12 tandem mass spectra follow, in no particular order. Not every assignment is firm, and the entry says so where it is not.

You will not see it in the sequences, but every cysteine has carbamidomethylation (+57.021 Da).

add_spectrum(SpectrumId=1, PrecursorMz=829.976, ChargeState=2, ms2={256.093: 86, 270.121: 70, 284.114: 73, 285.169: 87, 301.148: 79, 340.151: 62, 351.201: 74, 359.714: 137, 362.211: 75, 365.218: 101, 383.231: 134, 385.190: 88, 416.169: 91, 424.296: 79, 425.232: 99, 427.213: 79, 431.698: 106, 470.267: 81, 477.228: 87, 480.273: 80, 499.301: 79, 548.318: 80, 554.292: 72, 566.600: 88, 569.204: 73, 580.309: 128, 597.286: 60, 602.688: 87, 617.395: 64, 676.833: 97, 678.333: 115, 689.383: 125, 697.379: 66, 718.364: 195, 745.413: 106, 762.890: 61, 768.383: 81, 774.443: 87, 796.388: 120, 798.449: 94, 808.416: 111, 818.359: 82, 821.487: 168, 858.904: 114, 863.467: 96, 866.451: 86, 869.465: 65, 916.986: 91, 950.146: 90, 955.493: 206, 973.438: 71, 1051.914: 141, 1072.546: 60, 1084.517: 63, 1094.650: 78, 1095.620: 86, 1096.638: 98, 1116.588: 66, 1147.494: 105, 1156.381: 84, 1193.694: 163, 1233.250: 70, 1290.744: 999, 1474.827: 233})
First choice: IAPSPVVSSGPFLFIK
Reliability: 90%
Competing matches: none close
What each peak is:
m/z 351.20: b4-H2O
m/z 383.23: int. SPVV
m/z 689.38: y13++
m/z 821.49: y7
m/z 1193.69: y11
m/z 1290.74: y12
m/z 1474.83: y14

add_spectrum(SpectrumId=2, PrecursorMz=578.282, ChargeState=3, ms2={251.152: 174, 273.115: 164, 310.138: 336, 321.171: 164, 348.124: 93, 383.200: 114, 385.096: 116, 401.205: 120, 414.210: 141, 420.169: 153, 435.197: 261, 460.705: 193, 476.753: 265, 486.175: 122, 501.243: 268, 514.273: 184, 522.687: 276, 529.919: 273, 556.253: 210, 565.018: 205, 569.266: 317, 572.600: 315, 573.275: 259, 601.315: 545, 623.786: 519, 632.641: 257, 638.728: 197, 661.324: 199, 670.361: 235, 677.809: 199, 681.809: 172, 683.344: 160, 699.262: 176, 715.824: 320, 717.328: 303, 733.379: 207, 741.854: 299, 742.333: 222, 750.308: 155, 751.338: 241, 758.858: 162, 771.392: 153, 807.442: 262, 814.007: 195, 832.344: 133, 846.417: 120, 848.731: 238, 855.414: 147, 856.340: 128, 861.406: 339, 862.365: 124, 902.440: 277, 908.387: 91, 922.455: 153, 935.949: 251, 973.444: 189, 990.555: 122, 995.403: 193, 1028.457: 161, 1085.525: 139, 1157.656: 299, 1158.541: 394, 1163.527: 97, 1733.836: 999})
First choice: HIYLGCKEEDNVQK
Reliability: 90%
Competing matches: none close
What each peak is:
m/z 251.15: b2
m/z 414.21: b3
m/z 501.24: b8++
m/z 572.60: precursor-NH3+++
m/z 741.85: y12++
m/z 855.41: b7-NH3
m/z 861.41: y7

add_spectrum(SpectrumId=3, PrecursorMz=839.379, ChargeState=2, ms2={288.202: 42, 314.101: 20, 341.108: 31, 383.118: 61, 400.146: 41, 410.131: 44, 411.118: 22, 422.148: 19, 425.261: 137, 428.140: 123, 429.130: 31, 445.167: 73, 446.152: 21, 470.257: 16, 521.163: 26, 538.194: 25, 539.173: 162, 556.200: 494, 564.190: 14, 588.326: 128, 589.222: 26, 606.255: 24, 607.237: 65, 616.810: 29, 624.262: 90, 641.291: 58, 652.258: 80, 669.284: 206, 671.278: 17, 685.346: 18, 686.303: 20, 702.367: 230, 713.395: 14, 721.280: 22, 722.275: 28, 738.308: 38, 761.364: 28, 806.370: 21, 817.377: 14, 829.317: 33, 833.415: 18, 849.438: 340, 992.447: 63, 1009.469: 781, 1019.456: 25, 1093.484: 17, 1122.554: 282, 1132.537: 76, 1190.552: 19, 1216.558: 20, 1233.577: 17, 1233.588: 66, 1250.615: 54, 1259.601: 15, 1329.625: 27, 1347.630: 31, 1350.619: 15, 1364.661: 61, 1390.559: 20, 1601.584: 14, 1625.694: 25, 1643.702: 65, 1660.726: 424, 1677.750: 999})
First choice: [-17.0265]-QSDNQICFNYHIR
Reliability: 99%
Competing matches: none close
What each peak is:
m/z 288.20: y2
m/z 314.10: b3
m/z 400.15: a4
m/z 410.13: b4-H2O
m/z 411.12: b4-NH3
m/z 422.15: int. CFN
m/z 425.26: y3
m/z 428.14: b4
m/z 445.17: int. SDNQ
m/z 538.19: b5-H2O
m/z 539.17: b5-NH3
m/z 556.20: b5
m/z 588.33: y4
m/z 641.29: a6
m/z 652.26: b6-NH3
m/z 669.28: b6
m/z 685.35: y5-NH3
m/z 702.37: y5
m/z 829.32: b7
m/z 849.44: y6
m/z 992.45: y7-NH3
m/z 1009.47: y7
m/z 1122.55: y8
m/z 1233.59: y9-NH3
m/z 1250.62: y9
m/z 1347.63: y10-NH3
m/z 1364.66: y10
m/z 1390.56: b11
m/z 1677.75: precursor

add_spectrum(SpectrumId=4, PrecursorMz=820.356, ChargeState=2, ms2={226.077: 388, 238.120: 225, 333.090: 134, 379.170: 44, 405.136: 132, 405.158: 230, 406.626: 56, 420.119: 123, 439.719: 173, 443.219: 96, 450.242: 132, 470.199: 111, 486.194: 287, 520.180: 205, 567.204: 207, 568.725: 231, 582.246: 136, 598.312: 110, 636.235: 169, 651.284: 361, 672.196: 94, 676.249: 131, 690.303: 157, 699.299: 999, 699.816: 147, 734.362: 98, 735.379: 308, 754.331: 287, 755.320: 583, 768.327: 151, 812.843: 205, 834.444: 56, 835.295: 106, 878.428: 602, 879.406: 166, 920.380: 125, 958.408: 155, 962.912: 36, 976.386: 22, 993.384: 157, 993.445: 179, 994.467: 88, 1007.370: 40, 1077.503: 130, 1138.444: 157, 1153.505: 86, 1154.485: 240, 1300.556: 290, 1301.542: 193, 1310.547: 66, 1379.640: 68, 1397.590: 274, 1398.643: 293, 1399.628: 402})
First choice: NQPFCDGSHFFQR
Reliability: 99%
Competing matches: none close
What each peak is:
m/z 226.08: b2-NH3
m/z 405.16: int. PFC
m/z 439.72: y7++
m/z 450.24: y3
m/z 470.20: b4-NH3
m/z 520.18: int. PFCD
m/z 568.73: y9-NH3++
m/z 690.30: y11-H2O++
m/z 699.30: y11++
m/z 734.36: y5
m/z 754.33: y12-H2O++
m/z 878.43: y7
m/z 993.45: y8
m/z 1153.51: y9
m/z 1300.56: y10
m/z 1397.59: y11

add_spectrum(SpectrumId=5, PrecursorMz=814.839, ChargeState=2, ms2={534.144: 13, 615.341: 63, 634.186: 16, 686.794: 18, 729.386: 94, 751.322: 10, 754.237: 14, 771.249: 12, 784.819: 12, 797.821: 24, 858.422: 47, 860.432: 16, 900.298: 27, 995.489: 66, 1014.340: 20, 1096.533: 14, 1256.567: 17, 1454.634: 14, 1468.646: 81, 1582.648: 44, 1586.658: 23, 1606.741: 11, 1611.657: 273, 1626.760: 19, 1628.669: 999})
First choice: CPDCTHENPLETR
Reliability: 99%
Competing matches: none close
What each peak is:
m/z 615.34: y5
m/z 634.19: b5
m/z 729.39: y6
m/z 771.25: b6
m/z 858.42: y7
m/z 900.30: b7
m/z 995.49: y8
m/z 1014.34: b8
m/z 1096.53: y9
m/z 1256.57: y10
m/z 1468.65: y12
m/z 1628.67: precursor

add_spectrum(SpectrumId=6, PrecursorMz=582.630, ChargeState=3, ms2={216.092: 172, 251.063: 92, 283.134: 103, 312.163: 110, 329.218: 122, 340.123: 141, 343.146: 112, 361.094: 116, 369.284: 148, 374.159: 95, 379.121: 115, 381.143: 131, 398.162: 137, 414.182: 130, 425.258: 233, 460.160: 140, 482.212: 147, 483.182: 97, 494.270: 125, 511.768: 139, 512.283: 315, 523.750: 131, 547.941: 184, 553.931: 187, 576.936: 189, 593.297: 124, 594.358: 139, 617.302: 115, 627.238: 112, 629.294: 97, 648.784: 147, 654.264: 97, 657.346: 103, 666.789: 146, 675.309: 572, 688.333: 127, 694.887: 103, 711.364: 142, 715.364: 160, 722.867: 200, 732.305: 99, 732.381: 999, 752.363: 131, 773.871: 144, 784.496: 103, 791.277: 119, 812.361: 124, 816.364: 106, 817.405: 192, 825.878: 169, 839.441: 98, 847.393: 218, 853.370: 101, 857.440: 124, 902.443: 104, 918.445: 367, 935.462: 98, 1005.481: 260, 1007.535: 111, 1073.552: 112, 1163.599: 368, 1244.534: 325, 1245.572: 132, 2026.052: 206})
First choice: LGLLSQESADGYSHLR
Reliability: 90%
Competing matches: none close
What each peak is:
m/z 425.26: y3
m/z 594.36: b6-H2O
m/z 657.35: y5-H2O
m/z 666.79: y12-NH3++
m/z 675.31: y12++
m/z 715.36: y6-NH3
m/z 732.38: y6
m/z 918.45: y8
m/z 1005.48: y9

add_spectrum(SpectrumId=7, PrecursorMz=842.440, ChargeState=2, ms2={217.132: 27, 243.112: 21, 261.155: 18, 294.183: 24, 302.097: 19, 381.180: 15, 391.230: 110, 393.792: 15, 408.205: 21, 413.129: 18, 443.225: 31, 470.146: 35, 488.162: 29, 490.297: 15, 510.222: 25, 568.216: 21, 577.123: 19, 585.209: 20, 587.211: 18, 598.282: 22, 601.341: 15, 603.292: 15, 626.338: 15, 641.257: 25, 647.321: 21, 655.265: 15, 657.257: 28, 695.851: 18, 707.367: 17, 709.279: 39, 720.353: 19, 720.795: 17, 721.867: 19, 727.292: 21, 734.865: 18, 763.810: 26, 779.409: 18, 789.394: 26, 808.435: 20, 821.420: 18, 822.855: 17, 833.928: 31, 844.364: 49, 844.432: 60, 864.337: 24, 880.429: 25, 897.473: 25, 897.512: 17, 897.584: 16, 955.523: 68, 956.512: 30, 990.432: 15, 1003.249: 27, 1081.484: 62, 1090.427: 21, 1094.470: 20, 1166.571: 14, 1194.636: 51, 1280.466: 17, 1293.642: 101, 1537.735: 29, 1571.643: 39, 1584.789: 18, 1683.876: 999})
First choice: KAQDEGHLSDIVPFK
Reliability: 90%
Competing matches: none close
What each peak is:
m/z 294.18: y2
m/z 391.23: y3
m/z 443.23: b4
m/z 490.30: y4
m/z 647.32: b12++
m/z 695.85: b13++
m/z 833.93: precursor-NH3++
m/z 1081.48: b10
m/z 1293.64: b12
m/z 1537.74: b14

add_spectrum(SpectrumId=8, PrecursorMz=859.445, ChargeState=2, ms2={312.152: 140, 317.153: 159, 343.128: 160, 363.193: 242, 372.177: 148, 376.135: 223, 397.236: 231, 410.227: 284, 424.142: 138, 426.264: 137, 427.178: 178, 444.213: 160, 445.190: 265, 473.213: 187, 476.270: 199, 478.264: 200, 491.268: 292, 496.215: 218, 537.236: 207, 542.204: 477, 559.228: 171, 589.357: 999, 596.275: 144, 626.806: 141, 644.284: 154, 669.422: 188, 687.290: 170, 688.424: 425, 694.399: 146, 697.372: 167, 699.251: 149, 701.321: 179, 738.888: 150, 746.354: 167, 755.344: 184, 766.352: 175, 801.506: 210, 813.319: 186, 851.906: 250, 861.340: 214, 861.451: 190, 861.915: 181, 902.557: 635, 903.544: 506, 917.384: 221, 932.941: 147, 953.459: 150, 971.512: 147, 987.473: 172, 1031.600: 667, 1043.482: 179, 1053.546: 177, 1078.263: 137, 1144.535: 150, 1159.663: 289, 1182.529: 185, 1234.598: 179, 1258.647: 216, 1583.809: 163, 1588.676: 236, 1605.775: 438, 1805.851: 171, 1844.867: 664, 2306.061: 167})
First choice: SLDENQETIVLLESK
Reliability: 99%
Competing matches: none close
What each peak is:
m/z 363.19: y3
m/z 427.18: b4-H2O
m/z 445.19: b4
m/z 476.27: y4
m/z 542.20: b5-NH3
m/z 559.23: b5
m/z 589.36: y5
m/z 687.29: b6
m/z 688.42: y6
m/z 801.51: y7
m/z 902.56: y8
m/z 917.38: b8
m/z 1031.60: y9
m/z 1159.66: y10

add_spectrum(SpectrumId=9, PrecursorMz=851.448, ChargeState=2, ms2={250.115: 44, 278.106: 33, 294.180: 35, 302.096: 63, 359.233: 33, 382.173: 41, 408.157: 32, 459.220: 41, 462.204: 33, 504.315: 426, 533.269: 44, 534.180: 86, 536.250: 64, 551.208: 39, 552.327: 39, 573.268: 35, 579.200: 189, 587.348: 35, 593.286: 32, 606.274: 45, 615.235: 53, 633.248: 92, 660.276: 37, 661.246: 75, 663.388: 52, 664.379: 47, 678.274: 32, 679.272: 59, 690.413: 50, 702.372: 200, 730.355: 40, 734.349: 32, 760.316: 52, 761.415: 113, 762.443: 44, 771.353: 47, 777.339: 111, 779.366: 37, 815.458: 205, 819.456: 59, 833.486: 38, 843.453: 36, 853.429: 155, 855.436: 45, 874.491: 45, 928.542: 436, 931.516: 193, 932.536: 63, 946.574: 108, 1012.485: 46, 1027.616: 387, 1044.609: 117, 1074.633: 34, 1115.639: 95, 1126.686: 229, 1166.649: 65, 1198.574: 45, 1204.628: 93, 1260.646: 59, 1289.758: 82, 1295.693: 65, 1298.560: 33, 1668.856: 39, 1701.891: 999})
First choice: KMFESFIESVPLFK
Reliability: 90%
Competing matches: none close
What each peak is:
m/z 294.18: y2
m/z 504.32: y4
m/z 536.25: b4
m/z 690.41: y6
m/z 819.46: y7
m/z 932.54: y8
m/z 1012.49: b8
m/z 1166.65: y10
m/z 1198.57: b10
m/z 1295.69: y11
m/z 1701.89: precursor

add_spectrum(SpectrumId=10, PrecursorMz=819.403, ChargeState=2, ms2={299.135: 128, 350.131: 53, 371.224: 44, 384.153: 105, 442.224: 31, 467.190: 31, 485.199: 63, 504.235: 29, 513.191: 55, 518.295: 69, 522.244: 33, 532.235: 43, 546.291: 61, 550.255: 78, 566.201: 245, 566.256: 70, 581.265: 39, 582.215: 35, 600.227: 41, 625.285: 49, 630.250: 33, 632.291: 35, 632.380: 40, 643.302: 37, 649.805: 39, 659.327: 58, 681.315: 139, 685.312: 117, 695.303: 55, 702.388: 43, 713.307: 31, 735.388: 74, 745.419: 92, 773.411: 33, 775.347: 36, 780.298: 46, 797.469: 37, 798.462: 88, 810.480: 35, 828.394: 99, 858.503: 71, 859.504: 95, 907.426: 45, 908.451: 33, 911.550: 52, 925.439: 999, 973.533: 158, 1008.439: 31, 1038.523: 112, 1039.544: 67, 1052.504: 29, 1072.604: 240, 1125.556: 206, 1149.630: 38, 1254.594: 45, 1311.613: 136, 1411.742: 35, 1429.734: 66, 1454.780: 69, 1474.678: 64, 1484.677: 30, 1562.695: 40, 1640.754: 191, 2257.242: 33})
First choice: IKEFLNIDVGGSSSGD
Reliability: 90%
Competing matches: none close
What each peak is:
m/z 371.22: b3
m/z 518.30: b4
m/z 566.20: y7
m/z 745.42: b6
m/z 780.30: y9
m/z 858.50: b7
m/z 973.53: b8
m/z 1072.60: b9
m/z 1429.73: b14-H2O

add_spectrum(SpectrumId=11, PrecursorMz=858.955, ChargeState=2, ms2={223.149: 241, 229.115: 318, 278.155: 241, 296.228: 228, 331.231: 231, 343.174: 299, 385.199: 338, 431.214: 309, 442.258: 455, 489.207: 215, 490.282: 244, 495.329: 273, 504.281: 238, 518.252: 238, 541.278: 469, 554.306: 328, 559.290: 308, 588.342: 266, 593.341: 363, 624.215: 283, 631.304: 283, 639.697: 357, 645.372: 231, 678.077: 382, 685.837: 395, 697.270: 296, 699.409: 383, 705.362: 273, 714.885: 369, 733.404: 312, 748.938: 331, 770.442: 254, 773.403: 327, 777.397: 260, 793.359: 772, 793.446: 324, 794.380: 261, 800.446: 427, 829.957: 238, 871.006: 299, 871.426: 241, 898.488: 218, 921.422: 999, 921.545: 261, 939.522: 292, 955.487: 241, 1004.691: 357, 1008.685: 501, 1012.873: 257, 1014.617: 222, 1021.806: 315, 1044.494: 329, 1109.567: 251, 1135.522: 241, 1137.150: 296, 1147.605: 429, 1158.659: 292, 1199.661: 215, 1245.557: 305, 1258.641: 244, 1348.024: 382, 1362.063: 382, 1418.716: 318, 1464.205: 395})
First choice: SLIQQLLQFNPMER
Reliability: 90%
Competing matches: none close
What each peak is:
m/z 442.26: b4
m/z 793.36: y6
m/z 921.42: y7
m/z 1147.61: y9
m/z 1258.64: y10-NH3

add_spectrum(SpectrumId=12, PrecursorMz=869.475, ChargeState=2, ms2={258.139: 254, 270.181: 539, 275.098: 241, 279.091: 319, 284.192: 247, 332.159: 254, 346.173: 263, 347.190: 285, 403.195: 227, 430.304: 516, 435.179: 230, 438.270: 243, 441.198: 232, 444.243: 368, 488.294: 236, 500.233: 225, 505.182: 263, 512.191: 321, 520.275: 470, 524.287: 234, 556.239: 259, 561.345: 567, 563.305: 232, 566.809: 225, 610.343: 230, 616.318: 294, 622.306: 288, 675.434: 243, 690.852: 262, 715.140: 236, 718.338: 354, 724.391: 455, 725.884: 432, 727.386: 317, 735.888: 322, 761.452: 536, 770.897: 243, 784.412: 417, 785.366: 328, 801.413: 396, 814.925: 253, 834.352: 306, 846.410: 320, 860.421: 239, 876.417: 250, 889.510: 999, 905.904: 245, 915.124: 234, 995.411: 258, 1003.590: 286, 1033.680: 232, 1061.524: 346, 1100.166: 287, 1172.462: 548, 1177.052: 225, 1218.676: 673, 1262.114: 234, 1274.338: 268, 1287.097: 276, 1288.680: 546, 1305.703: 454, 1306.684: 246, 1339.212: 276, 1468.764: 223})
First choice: LGVYNTSKTALLGLCK
Reliability: 60%
Competing matches: none close
What each peak is:
m/z 270.18: b3
m/z 403.20: y3-NH3
m/z 718.34: b7-NH3
m/z 725.88: y13-H2O++
m/z 1003.59: y9
m/z 1288.68: y12-NH3
m/z 1305.70: y12
m/z 1468.76: y13

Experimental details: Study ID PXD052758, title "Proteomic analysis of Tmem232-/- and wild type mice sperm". Sample organism: Mus musculus. Digestion: trypsin. Spectra were acquired on timsTOF Pro. Fragment peaks have been charge-reduced to 1+ wherever their charge could be determined.